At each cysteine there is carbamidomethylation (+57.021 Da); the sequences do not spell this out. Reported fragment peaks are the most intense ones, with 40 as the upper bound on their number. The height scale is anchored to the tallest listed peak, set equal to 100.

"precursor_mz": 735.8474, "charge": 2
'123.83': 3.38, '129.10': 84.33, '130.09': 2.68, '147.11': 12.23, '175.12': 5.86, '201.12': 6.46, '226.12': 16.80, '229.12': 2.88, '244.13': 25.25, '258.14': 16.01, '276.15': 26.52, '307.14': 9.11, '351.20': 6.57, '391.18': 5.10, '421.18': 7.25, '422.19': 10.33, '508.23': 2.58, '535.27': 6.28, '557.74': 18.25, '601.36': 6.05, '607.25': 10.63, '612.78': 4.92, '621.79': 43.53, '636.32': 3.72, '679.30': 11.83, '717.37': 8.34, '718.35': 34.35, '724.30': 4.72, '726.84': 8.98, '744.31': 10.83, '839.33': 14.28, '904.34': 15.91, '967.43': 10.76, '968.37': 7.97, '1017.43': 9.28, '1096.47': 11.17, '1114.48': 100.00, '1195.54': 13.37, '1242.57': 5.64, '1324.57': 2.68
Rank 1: IDKPLCHSEDEK
Confidence: almost certain
Modified residues: only the fixed ones | Chemical formula: C61H99N17O23S | Theoretical neutral mass: 1469.6820 Da | Explained intensity: 75% | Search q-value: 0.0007 | From protein: Stromal interaction molecule 1 (STIM1, Q13586)
Peak identities: 147.11 (y1), 276.15 (y2), 391.18 (y3), 607.25 (y5), 744.31 (y6), 904.34 (y7), 1017.43 (y8), 1114.48 (y9), 557.74 (y9++), 1242.57 (y10), 621.79 (y10++), 679.30 (y11++), 229.12 (b2), 1195.54 (b10), 1324.57 (b11), 129.10 (y1-H2O), 130.09 (y1-NH3), 258.14 (y2-H2O), 1096.47 (y9-H2O), 612.78 (y10-H2O++), 201.12 (a2), 726.84 (precursor-H2O++), 244.13 (internal DK), 508.23 (internal PLCH), 724.30 (internal PLCHSE)

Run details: Sampled organism(s): Homo sapiens. Deep label-free proteomics of cardiac biopsies taken during mitral valve surgery from patients with mitral valve regurgitation and dilated left atrium but no atrial fibrillation, comparing right atrium, left atrium and left ventricle. These runs cover only right atrial biopsies from three individuals, each pre-fractionated into 12 high-pH fractions. Sample conditions: material: right atrium biopsy; clinical group: mitral valve regurgitation; fraction: 8. The proteins underwent trypsin digestion. Spectra from Q Exactive, fragmentation method HCD.